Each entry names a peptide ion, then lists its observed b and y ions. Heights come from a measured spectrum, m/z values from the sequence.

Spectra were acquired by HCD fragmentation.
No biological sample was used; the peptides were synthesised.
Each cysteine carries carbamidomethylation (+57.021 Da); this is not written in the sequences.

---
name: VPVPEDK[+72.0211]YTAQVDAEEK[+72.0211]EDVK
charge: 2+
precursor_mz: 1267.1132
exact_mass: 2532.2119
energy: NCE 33
x: [147.1128, 197.1284, 246.1812, 296.1969, 361.2082, 393.2496, 490.2508, 522.2922, 637.3192, 690.3668, 819.4094, 837.4352, 948.4520, 1000.4986, 1006.4708, 1019.4891, 1101.5463, 1119.5184, 1134.5161, 1172.5834, 1233.5845, 1300.6420, 1361.6431, 1399.7103, 1432.6802, 1533.7279, 1696.7913, 1896.9073]
rel: [15, 100, 41, 24, 27, 7, 18, 6, 9, 34, 30, 10, 25, 10, 5, 43, 8, 39, 63, 8, 41, 9, 30, 5, 37, 49, 29, 5]
ann: ["y1", "b2", "y2", "b3", "y3", "b4", "y4", "b5", "b6", "y5", "y6", "b7", "y7", "b8", "y16^2", "y8", "b9", "y18^2", "y9", "b10", "y10", "b11", "y11", "b12", "y12", "y13", "y14", "y15"]

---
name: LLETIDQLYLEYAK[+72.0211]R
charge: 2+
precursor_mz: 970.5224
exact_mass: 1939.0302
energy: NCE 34
x: [175.1190, 227.1754, 356.2180, 375.2350, 446.2722, 457.2657, 609.3355, 685.3767, 738.3781, 851.4622, 1014.5255, 1127.6095, 1255.6681, 1370.6951, 1483.7792, 1584.8268, 1713.8694]
rel: [36, 61, 16, 10, 17, 20, 45, 4, 33, 53, 98, 49, 50, 100, 28, 24, 12]
ann: ["y1", "b2", "b3", "y2", "y3", "b4", "y4", "b6", "y5", "y6", "y7", "y8", "y9", "y10", "y11", "y12", "y13"]

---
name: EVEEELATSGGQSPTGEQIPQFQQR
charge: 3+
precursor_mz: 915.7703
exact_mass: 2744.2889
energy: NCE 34
x: [175.1190, 229.1183, 303.1775, 358.1609, 402.2116, 431.2361, 458.7536, 487.2035, 578.3045, 616.2460, 706.3631, 714.8651, 729.3301, 800.3672, 803.4158, 879.4319, 916.4999, 1044.5585, 1173.6011, 1230.6226, 1331.6703, 1428.7230, 1515.7550]
rel: [10, 3, 4, 4, 13, 5, 1, 3, 10, 4, 6, 2, 2, 3, 100, 1, 14, 8, 1, 6, 2, 10, 2]
ann: ["y1", "b2", "y2", "b3", "y6^2", "y3", "y7^2", "b4", "y4", "b5", "y5", "y12^2", "b6", "b7", "y6", "y16^2", "y7", "y8", "y9", "y10", "y11", "y12", "y13"]

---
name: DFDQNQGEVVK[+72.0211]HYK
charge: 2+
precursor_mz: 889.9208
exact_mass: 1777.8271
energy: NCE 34
x: [147.1128, 263.1026, 310.1761, 378.1296, 447.2350, 506.1881, 620.2311, 647.3511, 746.4196, 748.2897, 845.4880, 974.5306, 1031.5520, 1159.6106, 1273.6536, 1516.7390]
rel: [15, 66, 39, 38, 100, 12, 13, 83, 45, 10, 32, 12, 83, 20, 33, 4]
ann: ["y1", "b2", "y2", "b3", "y3", "b4", "b5", "y4", "y5", "b6", "y6", "y7", "y8", "y9", "y10", "y12"]

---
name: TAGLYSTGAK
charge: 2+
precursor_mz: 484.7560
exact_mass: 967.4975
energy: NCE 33
x: [147.1128, 173.0921, 218.1499, 230.1135, 275.1714, 463.2511, 751.3621, 822.3992]
rel: [72, 12, 83, 8, 5, 61, 100, 16]
ann: ["y1", "b2", "y2", "b3", "y3", "y5", "b8", "b9"]

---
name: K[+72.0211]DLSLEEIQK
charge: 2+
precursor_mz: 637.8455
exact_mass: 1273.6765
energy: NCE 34
x: [147.1128, 275.1714, 316.1503, 388.2554, 429.2344, 516.2664, 517.2980, 629.3505, 646.3406, 758.3931, 759.4247, 846.4567, 887.4357, 959.5408, 1074.5677, 1128.5782]
rel: [48, 29, 100, 27, 50, 6, 25, 8, 25, 5, 31, 75, 6, 56, 48, 12]
ann: ["y1", "y2", "b2", "y3", "b3", "b4", "y4", "b5", "y5", "b6", "y6", "y7", "b7", "y8", "y9", "b9"]

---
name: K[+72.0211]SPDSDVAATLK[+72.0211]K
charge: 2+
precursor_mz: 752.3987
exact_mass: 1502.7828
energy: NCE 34
x: [147.1128, 288.1554, 347.2289, 460.3130, 561.3607, 608.8246, 632.3978, 703.4349, 802.5033, 917.5302, 1004.5623, 1119.5892, 1216.6420, 1303.6740]
rel: [47, 45, 31, 23, 26, 29, 34, 40, 21, 12, 31, 23, 100, 36]
ann: ["y1", "b2", "y2", "y3", "y4", "y11^2", "y5", "y6", "y7", "y8", "y9", "y10", "y11", "y12"]

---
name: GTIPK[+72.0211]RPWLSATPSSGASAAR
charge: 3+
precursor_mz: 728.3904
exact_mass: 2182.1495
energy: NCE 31
x: [159.0764, 159.0923, 175.1190, 246.1561, 353.6776, 402.2039, 404.2252, 411.7452, 452.7278, 475.2623, 504.7849, 532.2838, 561.3269, 569.3293, 588.3044, 604.8430, 619.3158, 681.3441, 706.3478, 725.4304, 739.4117, 803.4006, 822.4832, 904.4483, 907.9790, 956.5054, 975.4854, 1008.5625, 1013.0474, 1062.5175, 1121.6466, 1175.6014, 1279.7157, 1380.7634, 1458.7335]
rel: [13, 3, 59, 12, 1, 65, 8, 3, 3, 1, 11, 17, 6, 1, 2, 4, 20, 2, 24, 3, 1, 100, 4, 24, 2, 91, 7, 10, 8, 6, 3, 3, 3, 7, 1]
ann: ["b2", "Imm-W", "y1", "y2", "y8^2", "y9^2", "y4", "b7^2", "y10^2", "y5", "b8^2", "y6", "b9^2", "b5", "y13^2", "b10^2", "y7", "y14^2", "y8", "b6", "b13^2", "y9", "b7", "y10", "y17^2", "y18^2", "y11", "b8", "y19^2", "y12", "b9", "y13", "b11", "b12", "y15"]

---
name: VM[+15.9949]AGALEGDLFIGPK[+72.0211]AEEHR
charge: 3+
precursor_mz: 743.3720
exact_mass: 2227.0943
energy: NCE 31
x: [175.1190, 247.1111, 312.1779, 318.1482, 321.1537, 375.1697, 421.2118, 441.2205, 446.2068, 469.7382, 498.2489, 554.7909, 559.2908, 570.2631, 628.3251, 641.3002, 684.8671, 688.3334, 742.3806, 770.8914, 829.9266, 835.4127, 841.4163, 860.3818, 891.9547, 894.4478, 927.4733, 938.4690, 955.9839, 973.4659, 991.5025, 995.4905, 1108.5746, 1233.6184, 1255.6429, 1368.7271, 1483.7540, 1540.7754, 1669.8180]
rel: [20, 40, 27, 10, 1, 4, 2, 6, 8, 18, 34, 14, 6, 11, 8, 18, 1, 5, 1, 6, 4, 3, 7, 24, 6, 4, 7, 43, 4, 15, 14, 100, 24, 1, 20, 6, 2, 3, 1]
ann: ["y1", "b2", "y2", "b3", "y5^2", "b4", "y6^2", "y3", "b5", "y7^2", "y8^2", "y9^2", "b6", "y4", "y10^2", "y5", "y11^2", "b7", "y12^2", "y13^2", "b16^2", "y14^2", "y6", "b9", "y15^2", "b17^2", "y16^2", "y7", "y17^2", "b10", "y18^2", "y8", "y9", "b12", "y10", "y11", "y12", "y13", "y14"]

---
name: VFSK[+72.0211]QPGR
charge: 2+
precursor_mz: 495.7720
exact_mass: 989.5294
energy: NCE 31
x: [175.1190, 232.1404, 247.1441, 329.1876, 329.1932, 334.1761, 372.7036, 380.2054, 446.2378, 457.2518, 534.2922, 657.3679, 662.3508, 744.3999, 759.4036, 891.4683]
rel: [7, 2, 21, 48, 48, 3, 8, 1, 8, 26, 1, 16, 1, 100, 1, 19]
ann: ["y1", "y2", "b2", "y5^2", "y3", "b3", "y6^2", "b6^2", "y7^2", "y4", "b4", "y5", "b5", "y6", "b6", "y7"]

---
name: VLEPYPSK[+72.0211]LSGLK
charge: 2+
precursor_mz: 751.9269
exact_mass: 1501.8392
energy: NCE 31
x: [147.1128, 213.1598, 260.1969, 317.2183, 342.2024, 402.7449, 404.2504, 439.2551, 451.2713, 517.3344, 532.8030, 550.3054, 581.3293, 602.3184, 622.3321, 645.8506, 699.3712, 717.4505, 804.4825, 901.5353, 1064.5986, 1161.6514, 1243.6569, 1290.6940]
rel: [11, 82, 1, 3, 12, 1, 11, 2, 50, 8, 10, 1, 17, 1, 1, 1, 1, 5, 9, 100, 12, 57, 1, 9]
ann: ["y1", "b2", "y2", "y3", "b3", "y7^2", "y4", "b4", "y8^2", "y5", "y9^2", "b9^2", "y10^2", "b5", "b11^2", "y11^2", "b6", "y6", "y7", "y8", "y9", "y10", "b11", "y11"]

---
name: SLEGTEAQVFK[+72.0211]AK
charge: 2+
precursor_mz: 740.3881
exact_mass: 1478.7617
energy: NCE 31
x: [147.1128, 201.1234, 218.1499, 330.1660, 387.1874, 418.2660, 432.2529, 496.7742, 565.3344, 575.8088, 617.2777, 631.8168, 640.3301, 664.4028, 667.3353, 792.4614, 816.3734, 863.4985, 915.4418, 992.5411, 1062.5103, 1093.5887, 1150.6102, 1262.6263, 1279.6528, 1333.6635]
rel: [16, 100, 32, 17, 4, 35, 1, 1, 54, 1, 3, 3, 1, 30, 1, 34, 2, 49, 3, 32, 2, 13, 42, 5, 26, 1]
ann: ["y1", "b2", "y2", "b3", "b4", "y3", "y7^2", "y8^2", "y4", "y10^2", "b6", "b11^2", "y11^2", "y5", "b12^2", "y6", "b8", "y7", "b9", "y8", "b10", "y9", "y10", "b11", "y11", "b12"]

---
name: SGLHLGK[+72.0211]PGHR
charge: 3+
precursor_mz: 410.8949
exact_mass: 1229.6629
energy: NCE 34
x: [145.0608, 175.1190, 185.1033, 233.6297, 258.1448, 312.1779, 369.1993, 395.2037, 466.2521, 508.2878, 565.3093, 666.3682, 723.3896, 836.4737]
rel: [16, 100, 2, 5, 11, 4, 11, 8, 29, 21, 5, 7, 6, 4]
ann: ["b2", "y1", "y3^2", "y4^2", "b3", "y2", "y3", "b4", "y4", "b5", "b6", "y5", "y6", "y7"]

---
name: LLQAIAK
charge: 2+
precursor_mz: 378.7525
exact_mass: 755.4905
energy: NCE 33
x: [147.1128, 218.1499, 227.1754, 331.2340, 355.2340, 402.2711, 426.2711, 530.3297, 643.4138]
rel: [61, 100, 22, 42, 7, 42, 10, 42, 39]
ann: ["y1", "y2", "b2", "y3", "b3", "y4", "b4", "y5", "y6"]